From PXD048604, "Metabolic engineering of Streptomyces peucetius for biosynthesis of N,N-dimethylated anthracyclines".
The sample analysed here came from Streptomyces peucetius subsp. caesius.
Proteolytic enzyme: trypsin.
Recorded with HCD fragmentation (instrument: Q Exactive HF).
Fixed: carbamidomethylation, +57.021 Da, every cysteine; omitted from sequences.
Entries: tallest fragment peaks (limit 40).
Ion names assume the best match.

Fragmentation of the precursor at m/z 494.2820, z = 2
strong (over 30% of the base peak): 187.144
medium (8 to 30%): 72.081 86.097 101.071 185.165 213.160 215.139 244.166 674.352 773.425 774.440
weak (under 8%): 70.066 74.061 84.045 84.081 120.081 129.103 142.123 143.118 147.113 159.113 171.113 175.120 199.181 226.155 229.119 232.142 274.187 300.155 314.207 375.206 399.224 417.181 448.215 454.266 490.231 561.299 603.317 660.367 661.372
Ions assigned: y(1) (147.113) | y(2) (244.166) | y(3) (375.206) | y(4) (490.231) | y(5) (603.317) | y(6) (674.352) | y(7) (773.425) | b(2) (215.139) | b(3) (314.207) | y(1)-H2O (129.103) | y(2)-H2O (226.155) | a(1) (74.061) | a(2) (187.144) | internal-VA-CO (143.118) | internal-VA (171.113) | internal-IV-CO (185.165) | internal-IV (213.160) | internal-LD (229.119) | internal-ALD (300.155) | internal-VALD (399.224) | immonium P (70.066) | immonium V (72.081) | immonium K-NH3 (84.081) | immonium L/I (86.097)
Sequence: TIVALDMPK (99%)
Theoretical neutral mass: 986.5471 Da | Mass error: +2.4 ppm | Backbone bonds with an ion: 7 of 8 | Protein match: Arginine deiminase (arcA, A0ABY6IDI8) | Position in protein: 259-267 | Species: Streptomyces peucetius | Observed mass: 986.549 Da | Order taken from the database: T1-I2